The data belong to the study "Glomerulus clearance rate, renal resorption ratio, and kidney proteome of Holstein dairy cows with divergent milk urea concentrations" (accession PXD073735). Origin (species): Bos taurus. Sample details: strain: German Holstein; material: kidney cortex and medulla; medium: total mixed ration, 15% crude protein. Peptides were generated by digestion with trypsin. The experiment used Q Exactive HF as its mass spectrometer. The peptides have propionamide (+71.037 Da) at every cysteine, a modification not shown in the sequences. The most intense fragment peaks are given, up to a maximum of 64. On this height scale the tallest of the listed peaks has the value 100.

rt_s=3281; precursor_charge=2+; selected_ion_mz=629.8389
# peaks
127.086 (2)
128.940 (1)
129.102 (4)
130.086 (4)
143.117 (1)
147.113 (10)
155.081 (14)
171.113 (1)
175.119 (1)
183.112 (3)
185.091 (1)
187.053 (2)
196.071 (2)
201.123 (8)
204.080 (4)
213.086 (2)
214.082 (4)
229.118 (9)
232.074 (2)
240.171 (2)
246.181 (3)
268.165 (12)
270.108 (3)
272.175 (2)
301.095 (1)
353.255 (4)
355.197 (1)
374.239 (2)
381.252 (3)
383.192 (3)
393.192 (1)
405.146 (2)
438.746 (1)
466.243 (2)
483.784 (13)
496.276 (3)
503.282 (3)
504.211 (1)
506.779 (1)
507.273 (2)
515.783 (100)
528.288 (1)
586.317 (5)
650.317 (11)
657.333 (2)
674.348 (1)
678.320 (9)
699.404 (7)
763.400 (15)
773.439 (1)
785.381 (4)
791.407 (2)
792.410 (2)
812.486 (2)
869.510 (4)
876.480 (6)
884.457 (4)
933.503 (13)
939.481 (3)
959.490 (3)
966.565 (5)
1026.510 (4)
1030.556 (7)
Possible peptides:
1. LDPGLIM[Oxidation]EQVK: 99%
Modified residues: oxidation on M7; Calculated mass: 1257.6639 Da; Error: -0.5 ppm; Intensity explained: 81%; Bond coverage: 9 of 10; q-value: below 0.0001; Taxon: Bos taurus; Precursor neutral mass: 1257.663 Da
What each peak is:
147.113 y(1)+ +K
246.181 y(2)+ +V
374.239 y(3)+ +Q
503.282 y(4)+ +E
650.317 y(5)+ +M[Oxidation]
763.400 y(6)+ +I
876.480 y(7)+ +L
438.746 y(7)++
933.503 y(8)+ +G
1030.556 y(9)+ +P
515.783 y(9)++
229.118 b(2)+ +LD
383.192 b(4)+ +PG
496.276 b(5)+ +L
129.102 y(1)-H2O+
130.086 y(1)-NH3+
586.317 y(5)-CH4SO+
699.404 y(6)-CH4SO+
812.486 y(7)-CH4SO+
869.510 y(8)-CH4SO+
966.565 y(9)-CH4SO+
483.784 y(9)-CH4SO++
506.779 y(9)-H2O++
507.273 y(9)-NH3++
201.123 a(2)+
355.197 a(4)+
127.086 PG-CO internal
143.117 GL-CO internal
155.081 PG internal
171.113 GL internal
185.091 DP-CO internal
213.086 DP internal
268.165 PGL internal
270.108 DPG internal
381.252 PGLI internal
405.146 M[Oxidation]EQ internal
504.211 M[Oxidation]EQV internal
528.288 PGLIM[Oxidation] internal